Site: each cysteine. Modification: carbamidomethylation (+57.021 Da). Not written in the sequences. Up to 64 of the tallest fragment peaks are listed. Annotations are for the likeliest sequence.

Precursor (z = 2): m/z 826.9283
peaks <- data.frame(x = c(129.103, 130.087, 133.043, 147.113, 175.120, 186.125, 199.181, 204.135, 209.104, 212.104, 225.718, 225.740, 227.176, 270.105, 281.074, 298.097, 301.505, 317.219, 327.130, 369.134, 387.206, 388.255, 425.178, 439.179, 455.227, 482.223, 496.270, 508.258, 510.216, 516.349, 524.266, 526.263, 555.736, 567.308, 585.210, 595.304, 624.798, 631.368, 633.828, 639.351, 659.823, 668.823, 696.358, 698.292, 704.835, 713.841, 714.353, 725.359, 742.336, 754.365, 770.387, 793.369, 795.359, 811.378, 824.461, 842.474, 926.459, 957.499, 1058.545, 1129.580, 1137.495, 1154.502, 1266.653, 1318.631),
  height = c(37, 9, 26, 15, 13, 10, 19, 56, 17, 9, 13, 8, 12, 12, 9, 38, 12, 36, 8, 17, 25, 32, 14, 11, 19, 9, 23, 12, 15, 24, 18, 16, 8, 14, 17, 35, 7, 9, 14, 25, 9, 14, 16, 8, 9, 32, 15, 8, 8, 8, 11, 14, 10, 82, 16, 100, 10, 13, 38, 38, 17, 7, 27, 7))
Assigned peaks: 147.11: y1 | 204.14: y2 | 317.22: y3 | 388.26: y4 | 516.35: y5 | 631.37: y6 | 842.47: y8 | 957.50: y9 | 1058.55: y10 | 1129.58: y11 | 1266.65: y12 | 633.83: y12²⁺ | 713.84: y13²⁺ | 770.39: y14²⁺ | 227.18: b2 | 387.21: b3 | 524.27: b4 | 595.30: b5 | 696.36: b6 | 811.38: b7 | 1137.50: b10 | 668.82: b12²⁺ | 725.36: b13²⁺ | 129.10: y1-H2O | 130.09: y1-NH3 | 186.13: y2-H2O | 824.46: y8-H2O | 704.84: y13-H2O²⁺ | 793.37: b7-H2O | 624.80: b11-NH3²⁺ | 1318.63: b12-H2O | 659.82: b12-H2O²⁺ | 199.18: a2 | 496.27: a4 | 567.31: a5 | 209.10: internal HA | 212.10: internal PN | 270.11: internal CH-CO | 298.10: internal CH | 327.13: internal DPN | 369.13: internal CHA | 425.18: internal HATD | 455.23: internal PNDK | 526.26: internal PNDKA | 639.35: internal PNDKAI | 133.04: imm C(cam)
Peptide: ILCHATDPNDKAIGK
Est. probability: 99%
Close rivals: none close
Modified residues: only the fixed ones; Mass error: +4.1 ppm; Matched intensity: 85%; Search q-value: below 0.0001; From protein: ABC transporter substrate-binding protein (OGH68_27020, A0ABY6IFP2); Neutral mass: 1651.842 Da

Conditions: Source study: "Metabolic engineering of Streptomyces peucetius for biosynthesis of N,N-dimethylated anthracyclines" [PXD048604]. Origin (species): Streptomyces peucetius subsp. caesius. Protein digestion was performed with trypsin. For these measurements the instrument was Q Exactive HF and fragmentation was done by HCD.